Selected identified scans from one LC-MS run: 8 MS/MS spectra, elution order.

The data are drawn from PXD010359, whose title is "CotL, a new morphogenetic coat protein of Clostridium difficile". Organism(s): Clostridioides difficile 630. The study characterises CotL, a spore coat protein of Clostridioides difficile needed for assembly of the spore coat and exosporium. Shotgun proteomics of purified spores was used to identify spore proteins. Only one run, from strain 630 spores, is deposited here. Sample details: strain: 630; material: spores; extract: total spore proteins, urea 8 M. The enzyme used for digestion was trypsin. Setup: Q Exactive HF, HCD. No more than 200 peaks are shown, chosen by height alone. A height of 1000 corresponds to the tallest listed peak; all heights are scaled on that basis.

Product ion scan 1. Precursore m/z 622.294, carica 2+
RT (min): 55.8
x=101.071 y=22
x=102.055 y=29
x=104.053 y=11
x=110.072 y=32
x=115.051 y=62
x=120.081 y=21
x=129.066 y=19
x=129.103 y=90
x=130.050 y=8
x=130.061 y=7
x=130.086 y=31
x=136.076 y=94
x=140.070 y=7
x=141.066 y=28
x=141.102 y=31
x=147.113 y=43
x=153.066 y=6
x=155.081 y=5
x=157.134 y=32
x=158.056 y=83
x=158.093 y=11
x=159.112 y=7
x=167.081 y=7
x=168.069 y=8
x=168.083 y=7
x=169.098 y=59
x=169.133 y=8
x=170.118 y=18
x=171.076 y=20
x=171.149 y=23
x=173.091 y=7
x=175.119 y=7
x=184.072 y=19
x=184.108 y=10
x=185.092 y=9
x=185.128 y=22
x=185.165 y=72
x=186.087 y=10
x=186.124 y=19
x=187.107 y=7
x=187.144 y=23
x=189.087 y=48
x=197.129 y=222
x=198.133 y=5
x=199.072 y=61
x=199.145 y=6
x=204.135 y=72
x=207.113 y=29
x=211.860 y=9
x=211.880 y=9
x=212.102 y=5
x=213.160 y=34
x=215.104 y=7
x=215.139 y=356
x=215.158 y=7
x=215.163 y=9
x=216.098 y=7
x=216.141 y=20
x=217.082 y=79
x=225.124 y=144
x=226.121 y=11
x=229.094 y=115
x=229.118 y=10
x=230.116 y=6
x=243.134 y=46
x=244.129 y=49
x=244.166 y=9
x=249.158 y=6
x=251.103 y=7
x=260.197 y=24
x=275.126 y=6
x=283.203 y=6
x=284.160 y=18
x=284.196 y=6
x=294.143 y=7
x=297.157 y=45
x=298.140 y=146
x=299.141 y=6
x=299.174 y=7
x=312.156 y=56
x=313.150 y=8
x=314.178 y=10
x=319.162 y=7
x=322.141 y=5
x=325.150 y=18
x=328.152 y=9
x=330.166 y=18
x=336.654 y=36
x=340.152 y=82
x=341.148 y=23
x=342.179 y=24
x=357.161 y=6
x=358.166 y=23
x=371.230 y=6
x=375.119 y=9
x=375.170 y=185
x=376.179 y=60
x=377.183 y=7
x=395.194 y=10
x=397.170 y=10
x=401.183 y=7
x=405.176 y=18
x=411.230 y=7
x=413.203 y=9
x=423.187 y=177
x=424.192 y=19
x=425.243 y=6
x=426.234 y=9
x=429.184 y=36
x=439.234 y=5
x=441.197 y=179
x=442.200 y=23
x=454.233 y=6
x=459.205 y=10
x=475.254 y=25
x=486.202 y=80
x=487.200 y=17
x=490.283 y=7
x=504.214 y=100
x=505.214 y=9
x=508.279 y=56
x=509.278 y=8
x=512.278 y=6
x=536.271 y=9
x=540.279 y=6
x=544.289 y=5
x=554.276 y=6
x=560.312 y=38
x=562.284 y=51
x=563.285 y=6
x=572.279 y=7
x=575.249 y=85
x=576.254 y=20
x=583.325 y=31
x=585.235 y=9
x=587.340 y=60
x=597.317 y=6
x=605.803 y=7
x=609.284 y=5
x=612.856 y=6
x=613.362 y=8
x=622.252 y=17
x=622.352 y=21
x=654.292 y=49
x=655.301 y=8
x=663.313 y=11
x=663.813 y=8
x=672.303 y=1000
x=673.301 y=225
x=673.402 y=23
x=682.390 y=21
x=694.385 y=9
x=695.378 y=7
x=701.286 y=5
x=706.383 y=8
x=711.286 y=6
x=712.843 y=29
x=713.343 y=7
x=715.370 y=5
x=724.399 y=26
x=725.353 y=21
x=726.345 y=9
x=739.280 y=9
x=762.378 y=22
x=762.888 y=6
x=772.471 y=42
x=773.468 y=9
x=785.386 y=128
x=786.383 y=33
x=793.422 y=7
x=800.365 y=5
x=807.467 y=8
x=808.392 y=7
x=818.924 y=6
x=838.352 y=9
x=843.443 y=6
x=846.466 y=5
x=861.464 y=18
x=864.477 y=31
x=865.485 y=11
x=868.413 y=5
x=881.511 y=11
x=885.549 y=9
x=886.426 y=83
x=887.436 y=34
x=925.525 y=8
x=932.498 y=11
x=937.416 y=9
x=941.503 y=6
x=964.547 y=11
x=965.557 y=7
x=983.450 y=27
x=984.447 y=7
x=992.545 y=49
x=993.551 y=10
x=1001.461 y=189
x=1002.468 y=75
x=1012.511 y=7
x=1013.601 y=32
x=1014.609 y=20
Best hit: ELDTLPAEMD(-18.01)K, probability 90%
Species: Clostridioides difficile
Stretches of unproven order: E1-L2
Annotated peaks:
102.055 a1
104.053 imm M
129.103 y1-H2O
130.086 y1-NH3
141.102 int PA-CO
147.113 y1
169.098 int PA
189.087 int DT-CO
199.072 int DT-H2O
215.139 a2
217.082 int DT
225.124 b2-H2O
226.121 y2-H2O
229.118 int LD
243.134 b2
244.129 y2
298.140 int PAE
299.141 int PAE isotope
330.166 a3
336.654 y6++
340.152 b3-H2O
357.161 y3-H2O
375.170 y3
429.184 int PAEM
441.197 b4-H2O
442.200 b4-H2O isotope
459.205 b4
486.202 y4-H2O
487.200 y4-H2O isotope
504.214 y4
505.214 y4 isotope
554.276 b5-H2O
575.249 y5
576.254 y5 isotope
654.292 y6-H2O
655.301 y6-H2O isotope
672.303 y6
673.301 y6 isotope
785.386 y7
786.383 y7 isotope
886.426 y8
887.436 y8 isotope
983.450 y9-H2O
984.447 y9-H2O isotope
1001.461 y9
1002.468 y9 isotope

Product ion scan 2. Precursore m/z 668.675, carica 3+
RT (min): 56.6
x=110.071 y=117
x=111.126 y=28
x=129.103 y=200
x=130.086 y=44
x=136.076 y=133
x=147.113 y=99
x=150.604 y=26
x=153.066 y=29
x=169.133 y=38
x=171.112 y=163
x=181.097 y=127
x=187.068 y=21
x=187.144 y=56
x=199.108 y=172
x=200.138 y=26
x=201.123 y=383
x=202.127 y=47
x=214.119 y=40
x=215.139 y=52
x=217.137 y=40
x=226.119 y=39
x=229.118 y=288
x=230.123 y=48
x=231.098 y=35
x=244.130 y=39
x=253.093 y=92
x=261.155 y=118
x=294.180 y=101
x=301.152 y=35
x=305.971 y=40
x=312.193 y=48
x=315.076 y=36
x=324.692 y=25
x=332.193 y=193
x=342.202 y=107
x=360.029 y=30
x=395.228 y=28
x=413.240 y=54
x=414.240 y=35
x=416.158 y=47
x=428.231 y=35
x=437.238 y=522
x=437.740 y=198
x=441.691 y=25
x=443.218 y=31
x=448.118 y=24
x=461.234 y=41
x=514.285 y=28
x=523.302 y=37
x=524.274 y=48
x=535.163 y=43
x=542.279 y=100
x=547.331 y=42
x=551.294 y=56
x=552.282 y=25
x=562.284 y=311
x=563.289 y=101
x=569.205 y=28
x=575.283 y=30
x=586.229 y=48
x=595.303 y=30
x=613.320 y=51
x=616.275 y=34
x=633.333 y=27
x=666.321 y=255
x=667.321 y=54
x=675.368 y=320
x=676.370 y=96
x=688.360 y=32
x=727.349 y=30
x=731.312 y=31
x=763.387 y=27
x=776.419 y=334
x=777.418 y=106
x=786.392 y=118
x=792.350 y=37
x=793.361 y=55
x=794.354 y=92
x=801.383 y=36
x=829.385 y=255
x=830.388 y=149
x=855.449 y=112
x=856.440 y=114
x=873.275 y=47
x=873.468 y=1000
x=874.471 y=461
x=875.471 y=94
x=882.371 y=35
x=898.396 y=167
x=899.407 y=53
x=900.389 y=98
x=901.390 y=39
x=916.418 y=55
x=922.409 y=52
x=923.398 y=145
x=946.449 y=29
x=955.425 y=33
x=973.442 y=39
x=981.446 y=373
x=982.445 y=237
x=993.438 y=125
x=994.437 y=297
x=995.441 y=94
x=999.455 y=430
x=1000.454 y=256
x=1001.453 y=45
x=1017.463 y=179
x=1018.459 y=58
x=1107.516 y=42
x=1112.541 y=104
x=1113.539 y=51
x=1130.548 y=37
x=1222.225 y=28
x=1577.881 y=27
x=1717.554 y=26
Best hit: VNSIHDYSTIPTLTEANK isolated at M+1, probability 99%
Species: Clostridioides difficile
Stretches of unproven order: V1-N2, I4-H5
Annotated peaks:
110.071 imm H
129.103 y1-H2O
130.086 y1-NH3
136.076 imm Y
147.113 y1
171.112 int PT-CO
181.097 int PT-H2O
187.144 int TI-CO
199.108 int PT
201.123 int SI
202.127 int SI isotope
214.119 b2
215.139 int TI
231.098 int TE
244.130 y2-NH3
253.093 int HD
261.155 y2
294.180 int TIP-H2O
301.152 b3
312.193 int TIP
332.193 y3
413.240 int TIPT
416.158 int HDY
428.231 y8-H2O++
437.238 y8++
437.740 y8++ isotope
461.234 y4
523.302 a5
542.279 int PTLTE
551.294 b5
562.284 y5
563.289 y5 isotope
613.320 int PTLTEA
666.321 b6
667.321 b6 isotope
675.368 y6
676.370 y6 isotope
763.387 b14-NH3++
776.419 y7
777.418 y7 isotope
786.392 y14-H2O++
829.385 b7
830.388 b7 isotope
856.440 y8-NH3
873.468 y8
874.471 y8 isotope
875.471 y8 2nd isotope
916.418 b8
999.455 b9-H2O
1000.454 b9-H2O isotope
1001.453 b9-H2O 2nd isotope
1017.463 b9
1018.459 b9 isotope
1112.541 b10-H2O
1113.539 b10-H2O isotope
1130.548 b10

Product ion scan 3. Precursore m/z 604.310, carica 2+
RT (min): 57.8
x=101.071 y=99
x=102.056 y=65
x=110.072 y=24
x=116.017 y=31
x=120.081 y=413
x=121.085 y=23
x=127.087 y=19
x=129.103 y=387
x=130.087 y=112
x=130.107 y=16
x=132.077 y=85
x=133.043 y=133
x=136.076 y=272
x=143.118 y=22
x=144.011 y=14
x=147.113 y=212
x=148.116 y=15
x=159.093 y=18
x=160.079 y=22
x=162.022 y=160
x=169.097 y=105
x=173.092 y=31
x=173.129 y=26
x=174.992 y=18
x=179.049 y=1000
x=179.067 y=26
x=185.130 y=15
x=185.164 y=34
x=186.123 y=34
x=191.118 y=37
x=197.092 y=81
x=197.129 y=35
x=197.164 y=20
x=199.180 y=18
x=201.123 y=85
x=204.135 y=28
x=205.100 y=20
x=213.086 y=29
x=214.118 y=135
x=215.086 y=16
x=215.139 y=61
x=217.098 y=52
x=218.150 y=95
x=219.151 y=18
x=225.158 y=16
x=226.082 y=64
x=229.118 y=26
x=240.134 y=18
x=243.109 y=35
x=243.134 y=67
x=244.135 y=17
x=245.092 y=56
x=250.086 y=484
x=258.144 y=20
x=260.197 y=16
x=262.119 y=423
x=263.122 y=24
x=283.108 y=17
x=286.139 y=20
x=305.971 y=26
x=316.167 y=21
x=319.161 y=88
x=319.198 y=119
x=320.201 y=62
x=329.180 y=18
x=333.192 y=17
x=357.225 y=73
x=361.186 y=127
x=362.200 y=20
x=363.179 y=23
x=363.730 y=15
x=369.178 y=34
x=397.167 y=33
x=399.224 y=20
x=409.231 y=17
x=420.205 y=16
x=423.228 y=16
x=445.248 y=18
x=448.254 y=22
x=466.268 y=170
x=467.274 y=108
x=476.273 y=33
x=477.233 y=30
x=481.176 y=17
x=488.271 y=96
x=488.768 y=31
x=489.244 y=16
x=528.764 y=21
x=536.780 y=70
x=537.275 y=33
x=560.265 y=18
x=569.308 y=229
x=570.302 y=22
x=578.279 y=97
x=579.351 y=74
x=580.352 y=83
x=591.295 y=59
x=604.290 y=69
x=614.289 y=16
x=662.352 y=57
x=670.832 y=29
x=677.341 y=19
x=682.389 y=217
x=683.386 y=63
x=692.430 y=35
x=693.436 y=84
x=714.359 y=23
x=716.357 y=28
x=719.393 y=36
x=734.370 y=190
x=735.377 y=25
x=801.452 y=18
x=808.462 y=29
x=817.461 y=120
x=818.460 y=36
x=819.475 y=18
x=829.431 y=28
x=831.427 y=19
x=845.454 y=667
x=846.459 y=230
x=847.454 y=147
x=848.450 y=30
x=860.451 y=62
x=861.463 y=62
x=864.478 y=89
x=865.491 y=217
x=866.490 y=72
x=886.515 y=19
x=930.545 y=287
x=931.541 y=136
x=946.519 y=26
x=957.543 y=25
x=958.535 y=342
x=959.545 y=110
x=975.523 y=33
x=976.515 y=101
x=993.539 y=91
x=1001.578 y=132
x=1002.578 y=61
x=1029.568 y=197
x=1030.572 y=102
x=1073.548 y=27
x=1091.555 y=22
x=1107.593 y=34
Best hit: TVRPDLYIAC(+57.02), probability 99%
Species: Clostridioides difficile
Cleavage: one end was not made by the enzyme
Stretches of unproven order: T1-V2, P4-D5
Annotated peaks:
133.043 imm C(cam)
136.076 imm Y
173.129 a2
179.049 y1
201.123 b2
250.086 y2
357.225 b3
423.228 b7++
569.308 b5
682.389 b6
817.461 a7
818.460 a7 isotope
845.454 b7
846.459 b7 isotope
930.545 a8
931.541 a8 isotope
958.535 b8
959.545 b8 isotope
1001.578 a9
1002.578 a9 isotope
1029.568 b9
1030.572 b9 isotope

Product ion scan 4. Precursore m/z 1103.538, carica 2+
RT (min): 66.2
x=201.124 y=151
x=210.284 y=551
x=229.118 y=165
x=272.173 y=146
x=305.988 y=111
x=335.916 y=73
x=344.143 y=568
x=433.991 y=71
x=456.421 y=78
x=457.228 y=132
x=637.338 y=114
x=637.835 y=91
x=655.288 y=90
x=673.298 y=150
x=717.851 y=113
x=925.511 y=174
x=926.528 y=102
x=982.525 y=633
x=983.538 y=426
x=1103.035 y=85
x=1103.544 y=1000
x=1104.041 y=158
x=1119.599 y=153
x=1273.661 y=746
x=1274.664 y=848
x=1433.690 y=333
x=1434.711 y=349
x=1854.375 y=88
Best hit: DLDIDTVC(+57.02)PGHGPVLTENPR isolated at M+1, probability 99%
Species: Clostridioides difficile
Stretches of unproven order: D1-L2, D5-T6, P9-G10, P13-N18, P19-R20
Annotated peaks:
201.124 a2
229.118 b2
272.173 y2
344.143 b3
457.228 b4
637.338 y12++
637.835 y12++ isotope
655.288 b6-H2O
673.298 b6
925.511 y8
982.525 y9
1103.035 p++
1103.544 p++ isotope
1104.041 p++ 2nd isotope
1119.599 y10
1273.661 y12
1274.664 y12 isotope
1433.690 y13

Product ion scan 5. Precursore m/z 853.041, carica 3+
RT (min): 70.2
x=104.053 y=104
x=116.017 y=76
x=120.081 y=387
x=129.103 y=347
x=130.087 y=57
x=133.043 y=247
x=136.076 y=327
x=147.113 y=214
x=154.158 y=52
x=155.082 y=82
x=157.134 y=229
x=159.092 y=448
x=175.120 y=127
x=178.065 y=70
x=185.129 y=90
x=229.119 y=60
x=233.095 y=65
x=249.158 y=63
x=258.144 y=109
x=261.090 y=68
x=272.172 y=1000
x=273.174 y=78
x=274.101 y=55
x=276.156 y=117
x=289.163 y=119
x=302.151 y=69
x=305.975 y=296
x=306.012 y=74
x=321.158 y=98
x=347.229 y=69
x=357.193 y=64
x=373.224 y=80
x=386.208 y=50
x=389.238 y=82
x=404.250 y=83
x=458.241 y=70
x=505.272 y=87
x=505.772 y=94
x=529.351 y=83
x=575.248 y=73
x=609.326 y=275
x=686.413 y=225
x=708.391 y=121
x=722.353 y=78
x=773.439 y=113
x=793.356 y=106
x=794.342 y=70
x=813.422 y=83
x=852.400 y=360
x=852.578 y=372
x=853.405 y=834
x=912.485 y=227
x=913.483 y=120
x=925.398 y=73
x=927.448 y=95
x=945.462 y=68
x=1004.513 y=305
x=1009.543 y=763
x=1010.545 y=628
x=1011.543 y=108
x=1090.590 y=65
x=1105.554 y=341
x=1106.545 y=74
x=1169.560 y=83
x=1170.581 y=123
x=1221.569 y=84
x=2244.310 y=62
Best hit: MEKGEAFMTNSC(+57.02)C(+57.02)PGFVGYIEK isolated at M+2, probability 95%
Species: Clostridioides difficile
Stretches of unproven order: M1-E2, K3-E5, A6-F7, M8-C12, G15-F16, G18-Y19
Annotated peaks:
104.053 imm M
120.081 imm F
129.103 y1-H2O
130.087 y1-NH3
133.043 imm C(cam)
136.076 imm Y
147.113 y1
233.095 a2
258.144 y2-H2O
261.090 b2
276.156 y2
302.151 int PGF
389.238 y3
458.241 int PGFVG
505.272 y9++
505.772 y9++ isotope
575.248 b5
609.326 y5
708.391 y6
793.356 b7
912.485 y8
913.483 y8 isotope
1009.543 y9
1010.545 y9 isotope
1011.543 y9 2nd isotope
1169.560 y10

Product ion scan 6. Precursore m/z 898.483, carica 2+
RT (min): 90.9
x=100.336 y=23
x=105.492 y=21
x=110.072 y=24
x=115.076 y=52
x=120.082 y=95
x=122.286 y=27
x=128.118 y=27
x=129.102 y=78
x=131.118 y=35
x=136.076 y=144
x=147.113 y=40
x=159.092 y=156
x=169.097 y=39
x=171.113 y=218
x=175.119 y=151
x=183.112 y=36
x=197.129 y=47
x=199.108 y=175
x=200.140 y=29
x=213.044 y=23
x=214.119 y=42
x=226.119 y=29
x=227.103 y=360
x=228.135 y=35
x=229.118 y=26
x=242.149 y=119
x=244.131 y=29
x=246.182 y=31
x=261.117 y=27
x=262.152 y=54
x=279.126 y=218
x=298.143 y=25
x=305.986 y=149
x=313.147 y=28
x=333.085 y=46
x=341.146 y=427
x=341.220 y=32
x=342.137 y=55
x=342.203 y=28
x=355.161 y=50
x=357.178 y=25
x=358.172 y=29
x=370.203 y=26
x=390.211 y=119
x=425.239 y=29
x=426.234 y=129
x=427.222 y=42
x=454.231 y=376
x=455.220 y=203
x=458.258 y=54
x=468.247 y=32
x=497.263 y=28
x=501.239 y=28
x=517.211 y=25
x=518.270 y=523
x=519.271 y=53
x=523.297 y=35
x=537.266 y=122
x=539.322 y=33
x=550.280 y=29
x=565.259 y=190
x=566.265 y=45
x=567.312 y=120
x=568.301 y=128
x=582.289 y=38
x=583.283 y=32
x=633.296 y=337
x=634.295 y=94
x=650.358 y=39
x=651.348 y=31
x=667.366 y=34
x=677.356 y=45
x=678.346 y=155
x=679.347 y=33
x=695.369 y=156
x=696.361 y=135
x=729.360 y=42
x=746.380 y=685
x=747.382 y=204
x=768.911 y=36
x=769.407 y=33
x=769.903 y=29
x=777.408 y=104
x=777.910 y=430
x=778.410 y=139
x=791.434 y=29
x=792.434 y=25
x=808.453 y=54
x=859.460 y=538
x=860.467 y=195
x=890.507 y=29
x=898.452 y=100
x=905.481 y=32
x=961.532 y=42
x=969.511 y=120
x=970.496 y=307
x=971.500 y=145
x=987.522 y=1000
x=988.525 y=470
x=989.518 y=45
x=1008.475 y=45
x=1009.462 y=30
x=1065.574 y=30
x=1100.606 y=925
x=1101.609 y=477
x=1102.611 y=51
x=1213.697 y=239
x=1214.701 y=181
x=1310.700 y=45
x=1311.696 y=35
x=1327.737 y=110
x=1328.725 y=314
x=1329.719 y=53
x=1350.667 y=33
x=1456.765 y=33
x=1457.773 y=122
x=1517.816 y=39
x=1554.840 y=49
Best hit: IGAPEN(+0.98)LIQILDQQSR, probability 90%; alternatively IGAPENLIQILDQQSR isolated at M+1, probability 10%
Either deamidation, or the instrument picked a heavier isotope.
Species: Clostridioides difficile
Stretches of unproven order: I1-G2
Annotated peaks for the first candidate:
169.097 int AP
171.113 b2
175.119 y1
199.108 int PE-CO
226.119 int GAP
227.103 int PE
229.118 int N(+0.98)L
242.149 b3
262.152 y2
342.203 int N(+0.98)LI
355.161 int GAPE
357.178 int LDQ
390.211 y3
468.247 b5
501.239 y4-NH3
518.270 y4
519.271 y4 isotope
565.259 b6-H2O
566.265 b6-H2O isotope
568.301 int PEN(+0.98)LI
583.283 b6
633.296 y5
634.295 y5 isotope
678.346 b7-H2O
679.347 b7-H2O isotope
696.361 b7
729.360 y6-NH3
746.380 y6
747.382 y6 isotope
768.911 y13-H2O++
769.407 y13-H2O++ isotope
769.903 y13-H2O++ 2nd isotope
777.910 y13++
778.410 y13++ isotope
791.434 b8-H2O
792.434 b8-H2O isotope
859.460 y7
860.467 y7 isotope
969.511 y8-H2O
970.496 y8-NH3
971.500 y8-NH3 isotope
987.522 y8
988.525 y8 isotope
1100.606 y9
1101.609 y9 isotope
1102.611 y9 2nd isotope
1213.697 y10
1214.701 y10 isotope
1310.700 y11-H2O
1311.696 y11-H2O isotope
1328.725 y11
1329.719 y11 isotope
1457.773 y12
1554.840 y13

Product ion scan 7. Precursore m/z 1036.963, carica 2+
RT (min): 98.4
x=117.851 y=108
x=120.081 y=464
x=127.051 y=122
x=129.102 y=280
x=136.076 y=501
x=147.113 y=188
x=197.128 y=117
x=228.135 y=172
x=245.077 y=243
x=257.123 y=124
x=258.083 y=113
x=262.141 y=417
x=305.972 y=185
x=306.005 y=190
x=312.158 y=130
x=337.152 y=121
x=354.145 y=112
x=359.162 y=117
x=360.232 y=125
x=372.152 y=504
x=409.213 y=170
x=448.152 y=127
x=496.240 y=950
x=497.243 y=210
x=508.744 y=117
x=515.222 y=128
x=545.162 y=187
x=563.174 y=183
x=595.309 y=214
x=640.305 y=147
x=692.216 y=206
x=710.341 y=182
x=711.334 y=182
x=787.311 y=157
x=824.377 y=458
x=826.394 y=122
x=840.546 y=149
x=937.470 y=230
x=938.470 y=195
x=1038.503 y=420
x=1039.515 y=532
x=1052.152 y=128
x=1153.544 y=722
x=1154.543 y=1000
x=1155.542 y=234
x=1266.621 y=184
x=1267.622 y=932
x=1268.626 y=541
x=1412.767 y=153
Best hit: N(+0.98)GSGMDELLDTLNDVSFDK isolated at M+2, probability 90%
Species: Clostridioides difficile
Stretches of unproven order: N1-M5, D10-T11
Annotated peaks:
120.081 imm F
129.102 y1-H2O
147.113 y1
228.135 int LN
245.077 int DE
262.141 y2
409.213 y3
448.152 b5
496.240 y4
497.243 y4 isotope
545.162 b6-H2O
563.174 b6
595.309 y5
692.216 b7
710.341 y6
824.377 y7
937.470 y8
938.470 y8 isotope
1153.544 y10
1154.543 y10 isotope
1155.542 y10 2nd isotope
1266.621 y11
1267.622 y11 isotope
1268.626 y11 2nd isotope

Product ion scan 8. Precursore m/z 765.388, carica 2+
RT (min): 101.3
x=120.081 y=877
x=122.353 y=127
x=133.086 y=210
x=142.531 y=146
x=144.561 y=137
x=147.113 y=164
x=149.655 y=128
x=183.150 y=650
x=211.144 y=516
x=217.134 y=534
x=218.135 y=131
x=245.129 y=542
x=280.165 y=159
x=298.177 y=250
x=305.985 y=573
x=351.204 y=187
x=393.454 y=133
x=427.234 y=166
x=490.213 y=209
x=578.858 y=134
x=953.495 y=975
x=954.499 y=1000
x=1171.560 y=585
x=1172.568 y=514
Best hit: FPISMPMFNIGFK isolated at M+1, probability 90%
Species: Clostridioides difficile
Stretches of unproven order: F1-P2, S4-M5, P6-I10, G11-F12
Annotated peaks:
120.081 imm F
147.113 y1
183.150 int PI-CO
211.144 int PI
217.134 a2
218.135 a2 isotope
245.129 b2
280.165 int PIS-H2O
298.177 int PIS
351.204 y3
427.234 b4-H2O
490.213 int PMFN
953.495 y8
954.499 y8 isotope
1171.560 y10
1172.568 y10 isotope